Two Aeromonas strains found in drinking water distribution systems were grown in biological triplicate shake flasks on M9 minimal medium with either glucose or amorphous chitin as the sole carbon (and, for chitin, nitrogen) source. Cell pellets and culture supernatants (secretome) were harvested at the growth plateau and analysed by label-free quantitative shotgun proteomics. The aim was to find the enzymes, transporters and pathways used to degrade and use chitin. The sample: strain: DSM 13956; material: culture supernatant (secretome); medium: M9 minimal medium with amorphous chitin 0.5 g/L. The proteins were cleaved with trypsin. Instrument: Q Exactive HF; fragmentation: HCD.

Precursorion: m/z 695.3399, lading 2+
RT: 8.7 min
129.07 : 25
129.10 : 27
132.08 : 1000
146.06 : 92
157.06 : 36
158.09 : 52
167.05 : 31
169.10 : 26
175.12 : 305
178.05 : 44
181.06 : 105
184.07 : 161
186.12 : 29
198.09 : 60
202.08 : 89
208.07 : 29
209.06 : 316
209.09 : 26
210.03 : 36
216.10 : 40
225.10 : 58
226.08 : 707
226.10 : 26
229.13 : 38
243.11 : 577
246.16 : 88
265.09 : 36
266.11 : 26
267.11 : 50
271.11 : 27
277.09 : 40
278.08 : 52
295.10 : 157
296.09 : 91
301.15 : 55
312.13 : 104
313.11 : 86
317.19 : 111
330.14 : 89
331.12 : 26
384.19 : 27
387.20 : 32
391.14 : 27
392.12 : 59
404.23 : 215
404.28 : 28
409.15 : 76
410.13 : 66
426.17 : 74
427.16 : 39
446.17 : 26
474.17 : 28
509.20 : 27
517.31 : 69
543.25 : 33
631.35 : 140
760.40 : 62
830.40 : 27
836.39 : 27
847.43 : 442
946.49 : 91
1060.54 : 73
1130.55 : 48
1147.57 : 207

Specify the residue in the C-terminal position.
It is arginine (R).

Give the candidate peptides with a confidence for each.
NQSNVSENLSAAR (confident, 99%)

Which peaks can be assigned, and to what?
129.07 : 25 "none"
129.10 : 27 "none"
132.08 : 1000 "none"
146.06 : 92 "none"
157.06 : 36 "none"
158.09 : 52 "y1-NH3"
167.05 : 31 "none"
169.10 : 26 "none"
175.12 : 305 "y1"
178.05 : 44 "none"
181.06 : 105 "none"
184.07 : 161 "SN-H2O internal"
186.12 : 29 "none"
198.09 : 60 "QS-H2O internal"
202.08 : 89 "SN internal"
208.07 : 29 "none"
209.06 : 316 "none"
209.09 : 26 "none"
210.03 : 36 "none"
216.10 : 40 "QS internal"
225.10 : 58 "b2-H2O"
226.08 : 707 "b2-NH3"
226.10 : 26 "none"
229.13 : 38 "y2-NH3"
243.11 : 577 "b2"
246.16 : 88 "y2"
265.09 : 36 "none"
266.11 : 26 "none"
267.11 : 50 "none"
271.11 : 27 "none"
277.09 : 40 "none"
278.08 : 52 "none"
295.10 : 157 "none"
296.09 : 91 "none"
301.15 : 55 "SNV internal"
312.13 : 104 "b3-H2O"
313.11 : 86 "b3-NH3"
317.19 : 111 "y3"
330.14 : 89 "b3"
331.12 : 26 "SEN internal"
384.19 : 27 "none"
387.20 : 32 "y4-NH3"
391.14 : 27 "none"
392.12 : 59 "none"
404.23 : 215 "y4"
404.28 : 28 "none"
409.15 : 76 "none"
410.13 : 66 "none"
426.17 : 74 "b4-H2O"
427.16 : 39 "b4-NH3"
446.17 : 26 "none"
474.17 : 28 "none"
509.20 : 27 "none"
517.31 : 69 "y5"
543.25 : 33 "b5"
631.35 : 140 "y6"
760.40 : 62 "y7"
830.40 : 27 "y8-NH3"
836.39 : 27 "none"
847.43 : 442 "y8"
946.49 : 91 "y9"
1060.54 : 73 "y10"
1130.55 : 48 "y11-NH3"
1147.57 : 207 "y11"

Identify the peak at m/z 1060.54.
What appears at m/z 1060.54 is y10, namely the last 10 residues (NVSENLSAAR), charge 1+.

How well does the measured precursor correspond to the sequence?
From the calculated m/z, 695.3395, an error of +0.6 ppm follows.

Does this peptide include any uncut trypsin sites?
No missed cleavages.